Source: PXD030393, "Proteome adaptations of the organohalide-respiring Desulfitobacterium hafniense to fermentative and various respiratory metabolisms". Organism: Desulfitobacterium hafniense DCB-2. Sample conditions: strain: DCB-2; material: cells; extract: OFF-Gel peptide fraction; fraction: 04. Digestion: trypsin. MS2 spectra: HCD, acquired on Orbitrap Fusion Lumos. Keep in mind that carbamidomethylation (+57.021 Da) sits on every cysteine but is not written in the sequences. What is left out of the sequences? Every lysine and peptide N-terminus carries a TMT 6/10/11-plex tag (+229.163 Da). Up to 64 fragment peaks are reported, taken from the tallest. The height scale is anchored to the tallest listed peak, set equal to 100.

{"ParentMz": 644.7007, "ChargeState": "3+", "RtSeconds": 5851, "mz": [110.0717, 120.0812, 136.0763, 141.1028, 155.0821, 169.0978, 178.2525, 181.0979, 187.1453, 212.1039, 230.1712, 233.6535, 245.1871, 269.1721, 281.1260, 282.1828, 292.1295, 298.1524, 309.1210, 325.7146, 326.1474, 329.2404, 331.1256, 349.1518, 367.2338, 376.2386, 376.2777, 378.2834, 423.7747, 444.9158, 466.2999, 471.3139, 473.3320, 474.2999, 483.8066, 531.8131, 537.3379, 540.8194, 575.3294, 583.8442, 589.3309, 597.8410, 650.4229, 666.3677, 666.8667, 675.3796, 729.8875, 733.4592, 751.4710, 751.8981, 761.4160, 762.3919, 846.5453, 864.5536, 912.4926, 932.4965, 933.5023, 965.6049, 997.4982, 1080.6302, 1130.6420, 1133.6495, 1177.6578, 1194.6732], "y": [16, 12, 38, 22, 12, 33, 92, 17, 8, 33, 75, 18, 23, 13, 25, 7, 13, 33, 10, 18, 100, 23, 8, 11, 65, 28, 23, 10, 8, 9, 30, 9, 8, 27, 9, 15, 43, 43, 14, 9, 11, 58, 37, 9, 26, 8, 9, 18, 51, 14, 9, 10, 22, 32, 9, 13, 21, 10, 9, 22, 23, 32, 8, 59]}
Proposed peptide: VHALTITDNPGGNPAIL (confidence 99%)
Error: +6.4 ppm | Explained intensity: 66% | Bond coverage: 10 of 16 | From protein: Methylenetetrahydrofolate reductase (Dhaf_0077, B8FY41) | Protein positions: 48-64 | Organism: Desulfitobacterium hafniense | Observed mass: 1931.080 Da | Cleavage: one end was not made by the enzyme
Assignments: {"110.07": "imm H", "141.10": "internal PA-CO", "155.08": "internal PG", "169.10": "internal PA", "212.10": "internal NP", "230.17": "tag ion", "233.65": "b2++", "245.19": "y2", "269.17": "b3++", "282.18": "internal PAI", "325.71": "b4++", "326.15": "internal NPGG", "329.24": "b1", "331.13": "internal TDN", "367.23": "b5-H2O++", "376.24": "b5++", "423.77": "b6-H2O++", "466.30": "b2", "474.30": "b7-H2O++", "531.81": "b8-H2O++", "537.34": "b3", "540.82": "b8++", "589.33": "b9-NH3++", "597.84": "b9++", "650.42": "b4", "666.37": "b11-NH3++", "733.46": "b5-H2O", "751.47": "b5", "751.90": "b13-NH3++", "846.55": "b6-H2O", "864.55": "b6", "965.60": "b7", "1080.63": "b8", "1177.66": "b9-NH3", "1194.67": "b9"}